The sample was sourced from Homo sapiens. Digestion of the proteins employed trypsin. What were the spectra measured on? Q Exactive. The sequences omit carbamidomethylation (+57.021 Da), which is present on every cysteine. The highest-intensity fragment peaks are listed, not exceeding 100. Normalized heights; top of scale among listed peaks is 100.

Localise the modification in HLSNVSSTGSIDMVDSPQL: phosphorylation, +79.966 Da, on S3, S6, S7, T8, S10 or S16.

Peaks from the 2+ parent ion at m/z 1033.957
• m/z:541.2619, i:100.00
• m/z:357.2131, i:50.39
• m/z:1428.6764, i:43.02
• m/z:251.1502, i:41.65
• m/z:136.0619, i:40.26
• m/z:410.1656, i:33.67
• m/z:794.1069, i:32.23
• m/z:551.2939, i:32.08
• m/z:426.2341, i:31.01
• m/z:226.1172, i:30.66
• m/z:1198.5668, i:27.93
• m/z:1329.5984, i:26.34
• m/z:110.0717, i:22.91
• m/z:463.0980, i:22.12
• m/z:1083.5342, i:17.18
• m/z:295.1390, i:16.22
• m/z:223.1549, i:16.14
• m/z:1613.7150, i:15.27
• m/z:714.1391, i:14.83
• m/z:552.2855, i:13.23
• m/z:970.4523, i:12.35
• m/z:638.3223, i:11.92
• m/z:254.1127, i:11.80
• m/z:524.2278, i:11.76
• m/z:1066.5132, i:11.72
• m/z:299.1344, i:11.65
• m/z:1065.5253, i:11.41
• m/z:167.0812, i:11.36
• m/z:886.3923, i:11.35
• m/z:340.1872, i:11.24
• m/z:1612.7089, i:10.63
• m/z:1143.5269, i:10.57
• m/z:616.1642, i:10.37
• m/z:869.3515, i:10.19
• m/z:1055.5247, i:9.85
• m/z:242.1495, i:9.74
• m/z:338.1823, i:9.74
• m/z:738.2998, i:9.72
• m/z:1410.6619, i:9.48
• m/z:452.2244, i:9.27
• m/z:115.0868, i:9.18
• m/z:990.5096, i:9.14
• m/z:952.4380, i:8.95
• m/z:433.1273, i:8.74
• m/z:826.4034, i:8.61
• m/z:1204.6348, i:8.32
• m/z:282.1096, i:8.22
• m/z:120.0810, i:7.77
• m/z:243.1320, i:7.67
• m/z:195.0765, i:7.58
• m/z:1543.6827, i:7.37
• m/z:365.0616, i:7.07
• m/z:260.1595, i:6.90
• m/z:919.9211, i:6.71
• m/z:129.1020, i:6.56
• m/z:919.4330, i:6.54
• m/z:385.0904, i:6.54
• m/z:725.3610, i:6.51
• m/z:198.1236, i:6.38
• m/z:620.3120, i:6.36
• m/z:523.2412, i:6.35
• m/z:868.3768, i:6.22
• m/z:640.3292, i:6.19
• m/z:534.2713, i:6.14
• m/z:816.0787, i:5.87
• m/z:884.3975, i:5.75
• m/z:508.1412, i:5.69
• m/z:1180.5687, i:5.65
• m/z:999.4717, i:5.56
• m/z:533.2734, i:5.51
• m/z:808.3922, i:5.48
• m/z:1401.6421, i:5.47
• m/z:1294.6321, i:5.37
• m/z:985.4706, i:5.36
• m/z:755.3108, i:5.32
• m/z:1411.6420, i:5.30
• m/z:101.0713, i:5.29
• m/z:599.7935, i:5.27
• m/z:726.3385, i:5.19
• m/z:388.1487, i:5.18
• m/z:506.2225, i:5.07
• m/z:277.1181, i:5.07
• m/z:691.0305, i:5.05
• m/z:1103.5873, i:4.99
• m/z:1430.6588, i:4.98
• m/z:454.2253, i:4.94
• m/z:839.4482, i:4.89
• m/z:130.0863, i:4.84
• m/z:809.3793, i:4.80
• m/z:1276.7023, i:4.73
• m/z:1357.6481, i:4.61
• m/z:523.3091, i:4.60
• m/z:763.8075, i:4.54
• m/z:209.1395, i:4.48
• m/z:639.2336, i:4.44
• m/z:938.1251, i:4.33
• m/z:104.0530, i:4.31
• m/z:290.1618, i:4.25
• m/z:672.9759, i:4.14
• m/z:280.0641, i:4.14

The evidence from b12+ at 1198.5668, b13+ at 1329.5984 and b14+ at 1428.6764 fits S16 and not S10. The signal assigned to b12+ at 1198.5668, b13+ at 1329.5984 and b14+ at 1428.6764 is compatible with S16 and not with T8. For b12+ at 1198.5668, b13+ at 1329.5984 and b14+ at 1428.6764, S16 gives a match and placement on S7 gives none. The residue carrying it is S16: HLSNVSSTGSIDMVDS[Phospho]PQL.

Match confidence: firm, 99%
Ion assignments:
  260.1595 y2+ +QL
  357.2131 y3+ +P
  639.2336 y5+ +DS[Phospho]
  738.2998 y6+ +V
  869.3515 y7+ +M
  251.1502 b2+ +HL
  338.1823 b3+ +S
  452.2244 b4+ +N
  551.2939 b5+ +V
  638.3223 b6+ +S
  725.3610 b7+ +S
  826.4034 b8+ +T
  970.4523 b10+ +GS
  1083.5342 b11+ +I
  1198.5668 b12+ +D
  599.7935 b12++
  1329.5984 b13+ +M
  1428.6764 b14+ +V
  1543.6827 b15+ +D
  242.1495 y2-H2O+
  243.1320 y2-NH3+
  340.1872 y3-NH3+
  426.2341 y4-H3PO4+
  541.2619 y5-H3PO4+
  640.3292 y6-H3PO4+
  886.3923 y8-H3PO4+
  999.4717 y9-H3PO4+
  1143.5269 y11-H3PO4+
  533.2734 b5-H2O+
  534.2713 b5-NH3+
  620.3120 b6-H2O+
  808.3922 b8-H2O+
  809.3793 b8-NH3+
  952.4380 b10-H2O+
  1065.5253 b11-H2O+
  1066.5132 b11-NH3+
  1180.5687 b12-H2O+
  1410.6619 b14-H2O+
  1411.6420 b14-NH3+
  1612.7089 b16-H3PO4+
  919.4330 b18-H3PO4++
  223.1549 a2+
  198.1236 internal PQ-CO
  226.1172 internal PQ
  508.1412 internal DS[Phospho]PQ
  101.0713 Imm-Q
  104.0530 Imm-M
  110.0717 Imm-H
  1613.7150 b16-H3PO4+ 13C